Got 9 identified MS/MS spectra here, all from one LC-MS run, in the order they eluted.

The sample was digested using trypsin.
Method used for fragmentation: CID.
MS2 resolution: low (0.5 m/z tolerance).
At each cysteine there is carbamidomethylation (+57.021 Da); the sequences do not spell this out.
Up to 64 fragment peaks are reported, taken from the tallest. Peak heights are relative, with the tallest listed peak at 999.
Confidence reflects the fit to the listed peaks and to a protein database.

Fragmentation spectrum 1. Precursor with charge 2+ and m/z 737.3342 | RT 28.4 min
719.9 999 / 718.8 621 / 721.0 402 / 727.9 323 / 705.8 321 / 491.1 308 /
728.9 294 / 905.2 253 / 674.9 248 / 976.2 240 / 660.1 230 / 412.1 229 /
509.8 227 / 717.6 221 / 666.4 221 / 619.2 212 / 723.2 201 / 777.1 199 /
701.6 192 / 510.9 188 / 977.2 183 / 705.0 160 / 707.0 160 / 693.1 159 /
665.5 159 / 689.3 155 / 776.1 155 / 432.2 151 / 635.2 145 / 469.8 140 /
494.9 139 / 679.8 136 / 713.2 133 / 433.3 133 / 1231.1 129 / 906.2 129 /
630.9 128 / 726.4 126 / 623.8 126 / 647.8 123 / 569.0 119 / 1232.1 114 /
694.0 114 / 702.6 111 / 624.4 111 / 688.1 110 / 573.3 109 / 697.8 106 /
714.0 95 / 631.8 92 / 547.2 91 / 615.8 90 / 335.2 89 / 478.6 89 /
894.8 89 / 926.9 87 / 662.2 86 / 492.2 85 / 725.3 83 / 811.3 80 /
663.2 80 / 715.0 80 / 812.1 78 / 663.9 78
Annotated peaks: 727.9 is precursor-H2O++, 905.2 is y8+, 976.2 is y9+, 977.2 is y9+ iso1, 776.1 is y7+, 432.2 is y4+, 906.2 is y8+ iso1, 569.0 is b5+, 547.2 is y5+
ID: YGNYAETQDTGVR (confidence 0.99)

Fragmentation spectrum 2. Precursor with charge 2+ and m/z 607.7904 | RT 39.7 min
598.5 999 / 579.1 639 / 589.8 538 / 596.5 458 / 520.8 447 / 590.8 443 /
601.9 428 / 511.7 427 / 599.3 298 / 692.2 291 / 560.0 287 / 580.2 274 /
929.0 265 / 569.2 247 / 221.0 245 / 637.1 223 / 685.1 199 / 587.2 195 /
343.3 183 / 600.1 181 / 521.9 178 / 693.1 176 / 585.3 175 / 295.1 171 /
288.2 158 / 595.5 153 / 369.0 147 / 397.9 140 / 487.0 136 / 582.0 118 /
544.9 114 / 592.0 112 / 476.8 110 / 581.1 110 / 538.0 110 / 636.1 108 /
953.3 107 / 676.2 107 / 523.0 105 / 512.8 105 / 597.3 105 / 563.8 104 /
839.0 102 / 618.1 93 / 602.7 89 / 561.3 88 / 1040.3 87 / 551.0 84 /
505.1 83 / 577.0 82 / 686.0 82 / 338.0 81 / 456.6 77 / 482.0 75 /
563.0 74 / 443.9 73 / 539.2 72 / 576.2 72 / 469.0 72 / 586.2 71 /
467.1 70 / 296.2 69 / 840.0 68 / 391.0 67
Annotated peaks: 598.5 is precursor-H2O++, 579.1 is y5+, 520.8 is y10++, 511.7 is y10-H2O++, 692.2 is y6+, 580.2 is y5+ iso1, 636.1 is b7+, 953.3 is y9+, 618.1 is b7-H2O+, 1040.3 is y10+, 505.1 is b6-H2O+ or y4-NH3+
ID: SSSGGFLGDM[+15.9949]IK (confidence 0.99)

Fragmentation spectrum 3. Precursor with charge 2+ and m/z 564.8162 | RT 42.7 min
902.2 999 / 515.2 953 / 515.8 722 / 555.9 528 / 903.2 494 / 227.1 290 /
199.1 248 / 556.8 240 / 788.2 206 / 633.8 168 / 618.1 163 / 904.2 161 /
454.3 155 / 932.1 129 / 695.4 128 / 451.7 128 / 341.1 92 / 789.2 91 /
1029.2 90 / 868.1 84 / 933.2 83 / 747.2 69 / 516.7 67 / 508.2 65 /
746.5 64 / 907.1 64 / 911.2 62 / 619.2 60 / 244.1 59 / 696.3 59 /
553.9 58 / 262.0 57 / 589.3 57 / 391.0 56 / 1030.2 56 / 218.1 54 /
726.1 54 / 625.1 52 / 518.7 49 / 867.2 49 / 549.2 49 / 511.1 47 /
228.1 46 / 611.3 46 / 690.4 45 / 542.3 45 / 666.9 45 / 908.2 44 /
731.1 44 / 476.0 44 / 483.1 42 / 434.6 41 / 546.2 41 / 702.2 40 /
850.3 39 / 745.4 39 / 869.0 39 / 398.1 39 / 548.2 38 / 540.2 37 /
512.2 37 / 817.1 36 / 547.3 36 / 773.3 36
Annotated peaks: 902.2 is y8+, 555.9 is precursor-H2O++, 903.2 is y8+ iso1, 227.1 is b2+, 199.1 is a2+, 788.2 is y7+, 618.1 is y5+, 451.7 is y8++, 341.1 is b3+, 789.2 is y7+ iso1, 619.2 is y5+ iso1, 262.0 is y2+, 391.0 is y3+, 625.1 is b6+, 511.1 is b5+, 731.1 is y6+, 850.3 is b8-NH3+, 398.1 is b4+
ID: IINGLNLEDK (confidence 0.99)

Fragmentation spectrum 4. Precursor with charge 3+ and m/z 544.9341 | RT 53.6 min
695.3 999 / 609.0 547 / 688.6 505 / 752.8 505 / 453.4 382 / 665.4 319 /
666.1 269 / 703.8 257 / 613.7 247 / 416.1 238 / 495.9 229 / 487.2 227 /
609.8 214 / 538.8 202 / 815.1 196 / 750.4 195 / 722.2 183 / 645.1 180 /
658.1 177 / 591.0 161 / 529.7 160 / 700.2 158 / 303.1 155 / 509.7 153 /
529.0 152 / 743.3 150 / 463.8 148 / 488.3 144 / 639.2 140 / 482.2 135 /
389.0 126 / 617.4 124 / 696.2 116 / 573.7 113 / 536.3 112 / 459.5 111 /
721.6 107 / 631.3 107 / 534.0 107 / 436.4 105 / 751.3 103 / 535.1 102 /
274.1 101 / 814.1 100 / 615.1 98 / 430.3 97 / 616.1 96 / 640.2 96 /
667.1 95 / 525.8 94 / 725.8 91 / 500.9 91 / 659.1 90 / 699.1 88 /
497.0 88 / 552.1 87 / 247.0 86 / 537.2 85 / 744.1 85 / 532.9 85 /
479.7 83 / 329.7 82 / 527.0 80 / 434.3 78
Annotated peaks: 609.0 is b11++, 665.4 is b12++, 703.8 is y12++, 416.1 is y3+, 487.2 is y4+, 303.1 is y2+, 509.7 is b9++ or y9++, 639.2 is y11++, 573.7 is b10++
ID: ILEEMDSAEQALQR (confidence 0.99)

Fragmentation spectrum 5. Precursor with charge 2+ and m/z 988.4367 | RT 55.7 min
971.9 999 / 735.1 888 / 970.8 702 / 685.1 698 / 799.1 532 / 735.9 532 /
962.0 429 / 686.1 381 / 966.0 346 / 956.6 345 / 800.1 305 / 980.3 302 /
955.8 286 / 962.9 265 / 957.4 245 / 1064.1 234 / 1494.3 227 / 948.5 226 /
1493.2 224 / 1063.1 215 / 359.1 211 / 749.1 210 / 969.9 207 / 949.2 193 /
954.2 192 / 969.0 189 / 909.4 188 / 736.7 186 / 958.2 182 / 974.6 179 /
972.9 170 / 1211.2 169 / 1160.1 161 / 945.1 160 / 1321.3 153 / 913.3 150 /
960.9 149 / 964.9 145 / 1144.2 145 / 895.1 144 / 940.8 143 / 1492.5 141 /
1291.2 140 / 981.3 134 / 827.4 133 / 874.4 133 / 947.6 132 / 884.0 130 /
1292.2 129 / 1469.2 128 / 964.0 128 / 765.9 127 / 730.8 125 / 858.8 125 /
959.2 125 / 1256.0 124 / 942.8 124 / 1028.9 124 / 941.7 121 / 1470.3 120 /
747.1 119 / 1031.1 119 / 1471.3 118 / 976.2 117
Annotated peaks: 685.1 is y6+, 799.1 is y7+, 962.0 is y8+, 686.1 is y6+ iso1, 800.1 is y7+ iso1, 980.3 is precursor-NH3++, 962.9 is y8+ iso1, 1063.1 is y9+, 359.1 is y3+, 913.3 is b8+, 895.1 is b8-H2O+, 1291.2 is b11+, 1292.2 is b11+ iso1, 765.9 is b7+
ID: YGLDTSEFTYNPNDPSR (confidence 0.90)

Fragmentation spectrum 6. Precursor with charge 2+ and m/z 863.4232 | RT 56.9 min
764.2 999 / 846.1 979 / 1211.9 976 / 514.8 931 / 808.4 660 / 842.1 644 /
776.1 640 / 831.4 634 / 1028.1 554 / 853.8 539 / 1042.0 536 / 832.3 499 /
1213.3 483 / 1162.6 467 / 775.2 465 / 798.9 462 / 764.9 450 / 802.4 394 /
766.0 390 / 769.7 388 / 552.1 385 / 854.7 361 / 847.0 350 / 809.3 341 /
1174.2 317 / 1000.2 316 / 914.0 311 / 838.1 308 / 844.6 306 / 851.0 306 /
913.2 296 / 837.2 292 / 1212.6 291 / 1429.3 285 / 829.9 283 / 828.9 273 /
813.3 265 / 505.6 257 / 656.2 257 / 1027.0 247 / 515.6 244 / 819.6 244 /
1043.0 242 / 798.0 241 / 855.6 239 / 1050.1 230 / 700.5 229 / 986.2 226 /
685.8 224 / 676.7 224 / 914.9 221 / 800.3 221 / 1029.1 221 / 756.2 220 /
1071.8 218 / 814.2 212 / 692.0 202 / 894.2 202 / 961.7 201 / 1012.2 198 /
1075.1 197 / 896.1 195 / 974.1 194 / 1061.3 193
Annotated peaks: 764.2 is y14++, 1042.0 is y9+, 552.1 is y5+, 1174.2 is b11+, 913.2 is y8+, 813.3 is b8+, 656.2 is a7+, 1043.0 is y9+ iso1, 798.0 is y7+, 1075.1 is b10+, 896.1 is y8-NH3+
ID: VVVGDTLEDM[+15.9949]VFNSGK (confidence 0.90)

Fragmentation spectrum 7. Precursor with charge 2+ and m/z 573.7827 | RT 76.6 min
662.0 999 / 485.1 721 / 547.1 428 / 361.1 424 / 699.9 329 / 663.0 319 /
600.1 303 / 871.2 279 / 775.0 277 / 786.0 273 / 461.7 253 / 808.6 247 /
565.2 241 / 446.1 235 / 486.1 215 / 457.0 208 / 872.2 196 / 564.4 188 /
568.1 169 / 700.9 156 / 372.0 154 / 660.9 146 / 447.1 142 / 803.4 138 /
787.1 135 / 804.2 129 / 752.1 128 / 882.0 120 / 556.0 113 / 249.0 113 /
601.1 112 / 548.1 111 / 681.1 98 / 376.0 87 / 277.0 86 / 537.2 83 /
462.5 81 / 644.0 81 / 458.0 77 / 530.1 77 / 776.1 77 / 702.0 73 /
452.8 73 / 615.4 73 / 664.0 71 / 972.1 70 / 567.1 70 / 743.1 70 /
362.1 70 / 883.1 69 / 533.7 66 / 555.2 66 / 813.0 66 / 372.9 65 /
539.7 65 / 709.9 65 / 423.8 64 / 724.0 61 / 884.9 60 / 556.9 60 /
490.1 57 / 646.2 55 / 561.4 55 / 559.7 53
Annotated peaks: 662.0 is y5+, 485.1 is b4+, 547.1 is y4+, 361.1 is y2+, 663.0 is y5+ iso1, 600.1 is b5+, 786.0 is b7+, 461.7 is y7++, 486.1 is b4+ iso1, 372.0 is b3+, 787.1 is b7+ iso1, 601.1 is b5+ iso1, 548.1 is y4+ iso1, 530.1 is y4-NH3+, 972.1 is b8+, 362.1 is y2+ iso1, 490.1 is y3+
ID: [-17.0265]-QLFIDGEWR (confidence 0.99)

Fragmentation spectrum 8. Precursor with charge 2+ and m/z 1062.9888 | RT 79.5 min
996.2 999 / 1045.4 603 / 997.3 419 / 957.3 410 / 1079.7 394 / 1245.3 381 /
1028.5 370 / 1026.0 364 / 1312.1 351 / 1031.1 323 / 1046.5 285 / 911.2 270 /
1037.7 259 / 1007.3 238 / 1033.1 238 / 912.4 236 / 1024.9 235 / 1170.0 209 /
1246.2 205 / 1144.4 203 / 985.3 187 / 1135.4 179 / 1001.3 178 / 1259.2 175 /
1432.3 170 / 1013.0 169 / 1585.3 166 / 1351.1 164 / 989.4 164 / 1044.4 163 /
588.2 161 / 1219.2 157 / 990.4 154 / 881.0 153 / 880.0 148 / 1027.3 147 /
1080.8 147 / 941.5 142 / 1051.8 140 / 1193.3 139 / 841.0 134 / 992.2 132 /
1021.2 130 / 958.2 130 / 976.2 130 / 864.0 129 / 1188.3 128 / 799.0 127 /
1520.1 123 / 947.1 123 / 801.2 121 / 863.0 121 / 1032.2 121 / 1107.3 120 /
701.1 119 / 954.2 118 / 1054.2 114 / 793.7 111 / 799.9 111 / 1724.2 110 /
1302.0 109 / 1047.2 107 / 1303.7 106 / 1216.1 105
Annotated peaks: 1245.3 is y11+, 911.2 is y8+, 1007.3 is y9-H2O+, 1246.2 is y11+ iso1, 588.2 is y5+, 880.0 is b7+, 1188.3 is y10+, 863.0 is b7-NH3+, 701.1 is y6+
ID: DEDGYNWGYNPILWGTPK (confidence 0.90)

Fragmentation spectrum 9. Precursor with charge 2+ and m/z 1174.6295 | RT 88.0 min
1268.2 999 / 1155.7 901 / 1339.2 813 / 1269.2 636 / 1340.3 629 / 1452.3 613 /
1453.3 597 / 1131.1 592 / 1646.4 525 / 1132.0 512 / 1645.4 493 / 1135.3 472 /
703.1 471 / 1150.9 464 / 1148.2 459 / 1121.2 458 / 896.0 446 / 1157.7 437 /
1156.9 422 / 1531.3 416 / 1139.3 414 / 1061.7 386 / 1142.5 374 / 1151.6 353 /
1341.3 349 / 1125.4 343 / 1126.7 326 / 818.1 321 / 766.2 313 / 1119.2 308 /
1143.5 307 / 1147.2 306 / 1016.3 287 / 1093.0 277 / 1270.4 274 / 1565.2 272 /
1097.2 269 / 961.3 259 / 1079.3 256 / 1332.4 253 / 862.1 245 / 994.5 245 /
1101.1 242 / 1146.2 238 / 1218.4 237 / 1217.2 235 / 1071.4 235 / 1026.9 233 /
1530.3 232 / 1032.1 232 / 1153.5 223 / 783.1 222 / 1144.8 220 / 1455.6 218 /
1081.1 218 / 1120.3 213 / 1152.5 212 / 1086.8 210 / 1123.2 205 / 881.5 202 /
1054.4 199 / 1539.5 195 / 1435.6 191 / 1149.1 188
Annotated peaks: 1268.2 is y11+, 1339.2 is y12+, 1269.2 is y11+ iso1, 1340.3 is y12+ iso1, 1452.3 is y13+, 1453.3 is y13+ iso1, 1646.4 is b15+ iso1, 1645.4 is b15+, 703.1 is y6+, 818.1 is y7+, 1016.3 is y9+, 961.3 is y17++, 1332.4 is b12+, 1217.2 is b11+, 783.1 is b7+
ID: LIAELNEILAHDVVDEAGLWK (confidence 0.99)